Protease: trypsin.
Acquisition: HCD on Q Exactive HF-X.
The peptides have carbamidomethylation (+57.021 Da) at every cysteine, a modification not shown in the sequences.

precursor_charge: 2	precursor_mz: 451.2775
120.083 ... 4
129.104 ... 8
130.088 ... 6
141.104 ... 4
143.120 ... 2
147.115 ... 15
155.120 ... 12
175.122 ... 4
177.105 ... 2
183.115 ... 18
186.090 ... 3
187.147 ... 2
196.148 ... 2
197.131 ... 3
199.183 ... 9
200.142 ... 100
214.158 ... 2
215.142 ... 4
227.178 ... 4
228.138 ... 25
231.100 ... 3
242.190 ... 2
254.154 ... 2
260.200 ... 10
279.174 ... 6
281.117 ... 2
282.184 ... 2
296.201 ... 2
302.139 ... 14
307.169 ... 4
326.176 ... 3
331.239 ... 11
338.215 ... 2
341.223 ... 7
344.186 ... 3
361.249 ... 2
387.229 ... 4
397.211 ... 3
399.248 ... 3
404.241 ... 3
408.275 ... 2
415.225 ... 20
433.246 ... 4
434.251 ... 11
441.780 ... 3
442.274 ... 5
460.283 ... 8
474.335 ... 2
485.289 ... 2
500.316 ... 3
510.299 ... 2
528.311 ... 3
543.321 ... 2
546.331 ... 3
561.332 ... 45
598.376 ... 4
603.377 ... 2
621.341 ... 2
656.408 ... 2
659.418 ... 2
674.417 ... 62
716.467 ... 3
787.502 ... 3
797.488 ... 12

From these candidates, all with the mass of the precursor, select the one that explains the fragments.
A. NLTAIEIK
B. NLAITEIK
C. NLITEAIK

Pick C, NLITEAIK. The matched b and y ions number 5 for A, 6 for B and 10 for C.

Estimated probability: 0.99
Fragment ions: 147.115 y1, 260.200 y2, 331.239 y3, 460.283 y4, 561.332 y5, 674.417 y6, 787.502 y7, 228.138 b2, 341.223 b3, 442.274 b4, 129.104 y1-H2O, 130.088 y1-NH3, 242.190 y2-H2O, 543.321 y5-H2O, 656.408 y6-H2O, 200.142 a2, 187.147 internal IT-CO, 197.131 internal IT-H2O, 199.183 internal LI-CO, 215.142 internal IT, 227.178 internal LI, 231.100 internal TE, 302.139 internal TEA, 326.176 internal ITE-H2O, 344.186 internal ITE, 415.225 internal ITEA